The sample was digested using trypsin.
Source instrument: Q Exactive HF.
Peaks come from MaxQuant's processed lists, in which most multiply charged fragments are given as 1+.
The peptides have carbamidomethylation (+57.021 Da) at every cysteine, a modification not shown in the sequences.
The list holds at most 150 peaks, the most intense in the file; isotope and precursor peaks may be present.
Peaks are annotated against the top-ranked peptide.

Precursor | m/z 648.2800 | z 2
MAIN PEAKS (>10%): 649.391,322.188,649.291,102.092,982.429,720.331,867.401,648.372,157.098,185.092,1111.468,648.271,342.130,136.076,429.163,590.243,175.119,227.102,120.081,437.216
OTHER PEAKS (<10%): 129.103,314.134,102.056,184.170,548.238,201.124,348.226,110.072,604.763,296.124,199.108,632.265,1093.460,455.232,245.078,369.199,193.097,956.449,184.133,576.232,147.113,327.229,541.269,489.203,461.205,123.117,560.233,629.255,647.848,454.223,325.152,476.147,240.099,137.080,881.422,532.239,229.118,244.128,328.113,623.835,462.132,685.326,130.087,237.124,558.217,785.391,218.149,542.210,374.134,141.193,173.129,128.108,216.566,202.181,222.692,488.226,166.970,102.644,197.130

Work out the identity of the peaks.
102.056 imm. E, 120.081 imm. F, 157.098 a2, 175.119 y1, 185.092 b2, 199.108 int(PE-CO), 227.102 int(PE), 245.078 int(ED), 296.124 b3-H2O, 314.134 b3, 322.188 y2, 325.152 y5²⁺, 328.113 int(PDD), 342.130 int(PED), 429.163 b4, 437.216 y3, 548.238 a5, 558.217 b5-H2O, 560.233 int(PEDFA), 576.232 b5, 604.763 y10²⁺, 629.255 b6-H2O, 632.265 y5-NH3, 720.331 y6, 867.401 y7, 982.429 y8, 1093.460 y9-H2O, 1111.468 y9

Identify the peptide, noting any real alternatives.
SPEDFAPDDFR
Certainty: near certain, 99%

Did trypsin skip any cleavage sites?
None were missed.

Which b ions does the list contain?
b2, b3, b4 and b5.

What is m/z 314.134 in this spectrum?
m/z 314.134 is due to b3, that is, the first 3 residues (SPE), charge 1+.

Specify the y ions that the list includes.
y1, y2, y3, y5, y6, y7, y8, y9 and y10.